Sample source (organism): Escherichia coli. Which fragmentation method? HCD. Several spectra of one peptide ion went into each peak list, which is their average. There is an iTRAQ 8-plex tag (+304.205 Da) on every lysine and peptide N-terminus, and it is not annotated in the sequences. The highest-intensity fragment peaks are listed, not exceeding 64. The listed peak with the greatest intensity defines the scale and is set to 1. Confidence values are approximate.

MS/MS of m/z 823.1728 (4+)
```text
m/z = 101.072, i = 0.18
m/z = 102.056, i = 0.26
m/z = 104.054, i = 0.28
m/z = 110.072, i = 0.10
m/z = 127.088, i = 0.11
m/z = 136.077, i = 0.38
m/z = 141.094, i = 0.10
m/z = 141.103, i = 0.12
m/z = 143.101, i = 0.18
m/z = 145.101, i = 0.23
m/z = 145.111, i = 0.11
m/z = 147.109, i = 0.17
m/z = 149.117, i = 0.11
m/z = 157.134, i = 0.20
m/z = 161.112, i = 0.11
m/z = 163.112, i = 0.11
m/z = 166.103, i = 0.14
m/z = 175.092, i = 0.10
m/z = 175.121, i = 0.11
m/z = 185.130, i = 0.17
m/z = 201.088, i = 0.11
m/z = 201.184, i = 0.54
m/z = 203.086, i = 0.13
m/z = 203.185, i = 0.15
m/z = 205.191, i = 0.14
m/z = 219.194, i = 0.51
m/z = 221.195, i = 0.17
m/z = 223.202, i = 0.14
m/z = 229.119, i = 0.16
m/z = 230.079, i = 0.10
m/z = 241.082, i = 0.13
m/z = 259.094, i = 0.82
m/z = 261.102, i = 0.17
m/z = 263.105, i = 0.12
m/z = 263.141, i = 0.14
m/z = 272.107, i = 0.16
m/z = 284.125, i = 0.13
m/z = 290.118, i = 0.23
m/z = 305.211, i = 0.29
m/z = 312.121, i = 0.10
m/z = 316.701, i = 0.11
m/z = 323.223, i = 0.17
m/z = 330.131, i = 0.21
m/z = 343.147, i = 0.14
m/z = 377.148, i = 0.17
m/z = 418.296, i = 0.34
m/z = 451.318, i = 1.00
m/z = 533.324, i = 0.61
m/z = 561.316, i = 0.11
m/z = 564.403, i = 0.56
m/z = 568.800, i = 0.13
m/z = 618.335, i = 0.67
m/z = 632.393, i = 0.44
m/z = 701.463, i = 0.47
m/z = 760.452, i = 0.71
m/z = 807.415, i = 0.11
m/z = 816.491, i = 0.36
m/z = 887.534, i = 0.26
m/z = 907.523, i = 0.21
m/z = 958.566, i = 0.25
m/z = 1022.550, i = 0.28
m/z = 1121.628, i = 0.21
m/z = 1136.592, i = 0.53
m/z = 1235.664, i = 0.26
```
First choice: LDVQFDNVEEAIAMSAMYAAN[Deamidated]HLK
How sure: 0.99
Elemental formula: C131[13C]14H229N35[15N]2O45S2
Theoretical neutral mass: 3288.6620 Da
Marked peaks: 101.072 = immonium Q, 102.056 = immonium E, 104.054 = immonium M, 110.072 = immonium H, 136.077 = immonium Y, 157.134 = AI-CO internal, 175.092 = AM-CO internal, 185.130 = AI internal, 201.088 = EA internal, 203.086 = AM internal, 229.119 = VE internal, 230.079 = DN internal, 241.082 = EE-H2O internal, 259.094 = EE internal, 263.105 = FD internal, 272.107 = AMS-H2O internal, 290.118 = AMS internal, 305.211 = intact tag, 312.121 = EEA-H2O internal, 330.131 = EEA internal, 377.148 = FDN internal, 418.296 = b1, 451.318 = y1, 533.324 = b2, 561.316 = y7^2+, 564.403 = y2, 632.393 = b3, 701.463 = y3, 760.452 = b4, 816.491 = y4, 887.534 = y5, 907.523 = b5, 958.566 = y6, 1022.550 = b6, 1121.628 = y7, 1136.592 = b7, 1235.664 = b8